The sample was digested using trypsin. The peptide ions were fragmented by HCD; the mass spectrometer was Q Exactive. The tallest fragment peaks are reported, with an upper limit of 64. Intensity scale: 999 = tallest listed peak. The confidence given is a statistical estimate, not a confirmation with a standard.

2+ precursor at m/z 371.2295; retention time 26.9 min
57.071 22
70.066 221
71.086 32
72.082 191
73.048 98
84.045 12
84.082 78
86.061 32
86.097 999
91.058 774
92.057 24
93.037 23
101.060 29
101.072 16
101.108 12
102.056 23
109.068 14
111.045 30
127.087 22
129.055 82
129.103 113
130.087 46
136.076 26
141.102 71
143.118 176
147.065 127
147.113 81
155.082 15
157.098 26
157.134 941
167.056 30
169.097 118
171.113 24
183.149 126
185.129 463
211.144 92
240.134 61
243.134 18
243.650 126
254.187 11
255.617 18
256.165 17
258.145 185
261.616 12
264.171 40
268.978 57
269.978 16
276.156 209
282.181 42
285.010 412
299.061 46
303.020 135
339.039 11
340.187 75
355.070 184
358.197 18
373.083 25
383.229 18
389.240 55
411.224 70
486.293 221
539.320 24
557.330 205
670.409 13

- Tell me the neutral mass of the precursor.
  740.444 Da, where the mass equals 2 times (m/z − 1.00728).

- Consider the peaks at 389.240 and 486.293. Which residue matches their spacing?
  The separation is 97.053, consistent with proline (P) at residue mass 97.053.

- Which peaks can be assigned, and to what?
  70.07: imm. P | 84.05: imm. E-H2O | 84.08: imm. K-NH3 | 86.10: imm. L/I | 101.11: imm. K | 102.06: imm. E | 129.10: y1-H2O | 130.09: y1-NH3 | 141.10: AP-CO internal | 147.11: y1 | 157.13: a2 | 169.10: AP internal | 183.15: PI-CO internal | 185.13: b2 | 211.14: PI internal | 243.13: IE internal | 243.65: y4++ | 256.17: b3 | 258.15: y2-H2O | 276.16: y2 | 282.18: LAP internal | 340.19: PIE internal | 389.24: y3 | 411.22: APIE internal | 486.29: y4 | 539.32: y5-H2O | 557.33: y5 | 670.41: y6

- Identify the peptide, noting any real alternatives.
  ALAPIEK
P(correct): 99%
Also possible: none close

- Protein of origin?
  Hemogen (HEMGN, Q9BXL5), residues 100 to 106.